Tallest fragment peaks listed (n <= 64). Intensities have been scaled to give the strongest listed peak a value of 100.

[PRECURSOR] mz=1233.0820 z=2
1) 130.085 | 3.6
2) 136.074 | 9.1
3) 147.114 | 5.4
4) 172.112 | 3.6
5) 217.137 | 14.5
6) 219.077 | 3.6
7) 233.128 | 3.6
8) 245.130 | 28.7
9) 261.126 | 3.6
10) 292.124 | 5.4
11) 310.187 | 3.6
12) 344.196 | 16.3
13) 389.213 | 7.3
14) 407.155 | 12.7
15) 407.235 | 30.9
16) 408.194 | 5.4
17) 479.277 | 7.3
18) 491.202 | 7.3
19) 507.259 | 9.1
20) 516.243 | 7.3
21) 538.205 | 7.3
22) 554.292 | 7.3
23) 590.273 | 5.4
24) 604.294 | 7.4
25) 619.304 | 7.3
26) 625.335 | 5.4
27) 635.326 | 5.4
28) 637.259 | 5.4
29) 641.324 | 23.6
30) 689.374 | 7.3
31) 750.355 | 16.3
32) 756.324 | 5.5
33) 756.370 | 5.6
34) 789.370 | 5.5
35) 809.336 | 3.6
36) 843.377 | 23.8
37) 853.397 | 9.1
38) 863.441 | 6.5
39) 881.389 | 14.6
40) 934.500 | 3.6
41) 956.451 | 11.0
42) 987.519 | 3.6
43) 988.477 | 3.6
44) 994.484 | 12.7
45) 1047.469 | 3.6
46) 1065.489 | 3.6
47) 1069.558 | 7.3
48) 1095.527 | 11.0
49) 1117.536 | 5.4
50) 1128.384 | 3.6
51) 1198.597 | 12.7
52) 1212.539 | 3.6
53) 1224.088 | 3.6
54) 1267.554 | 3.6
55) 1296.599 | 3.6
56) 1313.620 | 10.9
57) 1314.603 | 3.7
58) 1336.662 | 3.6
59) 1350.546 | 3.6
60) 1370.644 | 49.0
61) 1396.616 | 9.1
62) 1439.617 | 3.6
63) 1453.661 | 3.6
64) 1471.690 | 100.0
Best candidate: MLVYQDMLTGDELLSDSFPYK
Confidence in the match: confident
Molecular formula: C111H169N23O36S2
Matched intensity: 73%
Bond coverage: 17 of 20
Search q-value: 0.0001
Residues the ladder does not order: M1-L2, P19-Y20
Peak identities:
1) 130.085 | 3.6 "y(1)-NH3+"
2) 136.074 | 9.1 "imm. Y"
3) 147.114 | 5.4 "y(1)+"
4) 172.112 | 3.6 "?"
5) 217.137 | 14.5 "a(2)+"
6) 219.077 | 3.6 "?"
7) 233.128 | 3.6 "?"
8) 245.130 | 28.7 "b(2)+"
9) 261.126 | 3.6 "?"
10) 292.124 | 5.4 "?"
11) 310.187 | 3.6 "?"
12) 344.196 | 16.3 "b(3)+"
13) 389.213 | 7.3 "?"
14) 407.155 | 12.7 "YQD internal"
15) 407.235 | 30.9 "y(3)+"
16) 408.194 | 5.4 "FPY internal"
17) 479.277 | 7.3 "?"
18) 491.202 | 7.3 "?"
19) 507.259 | 9.1 "b(4)+"
20) 516.243 | 7.3 "?"
21) 538.205 | 7.3 "?"
22) 554.292 | 7.3 "y(4)+"
23) 590.273 | 5.4 "?"
24) 604.294 | 7.4 "?"
25) 619.304 | 7.3 "?"
26) 625.335 | 5.4 "?"
27) 635.326 | 5.4 "b(5)+"
28) 637.259 | 5.4 "?"
29) 641.324 | 23.6 "y(5)+"
30) 689.374 | 7.3 "?"
31) 750.355 | 16.3 "b(6)+"
32) 756.324 | 5.5 "?"
33) 756.370 | 5.6 "y(6)+"
34) 789.370 | 5.5 "?"
35) 809.336 | 3.6 "?"
36) 843.377 | 23.8 "y(7)+"
37) 853.397 | 9.1 "a(7)+"
38) 863.441 | 6.5 "?"
39) 881.389 | 14.6 "b(7)+"
40) 934.500 | 3.6 "?"
41) 956.451 | 11.0 "?"
42) 987.519 | 3.6 "?"
43) 988.477 | 3.6 "?"
44) 994.484 | 12.7 "b(8)+"
45) 1047.469 | 3.6 "?"
46) 1065.489 | 3.6 "?"
47) 1069.558 | 7.3 "y(9)+"
48) 1095.527 | 11.0 "b(9)+"
49) 1117.536 | 5.4 "?"
50) 1128.384 | 3.6 "?"
51) 1198.597 | 12.7 "y(10)+"
52) 1212.539 | 3.6 "?"
53) 1224.088 | 3.6 "precursor-H2O++"
54) 1267.554 | 3.6 "b(11)+"
55) 1296.599 | 3.6 "y(11)-NH3+"
56) 1313.620 | 10.9 "y(11)+"
57) 1314.603 | 3.7 "?"
58) 1336.662 | 3.6 "?"
59) 1350.546 | 3.6 "?"
60) 1370.644 | 49.0 "y(12)+"
61) 1396.616 | 9.1 "b(12)+"
62) 1439.617 | 3.6 "?"
63) 1453.661 | 3.6 "y(13)-H2O+"
64) 1471.690 | 100.0 "y(13)+"

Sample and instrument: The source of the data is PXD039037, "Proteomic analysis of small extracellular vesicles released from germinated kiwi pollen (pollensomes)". The specimen is from Actinidia chinensis. Sample conditions: material: extracellular vesicles from pollen; treatment: germinated pollen; medium: germination medium (10% sucrose, boric acid, calcium nitrate). The peptides result from digestion with trypsin. Spectra were acquired on TripleTOF 6600.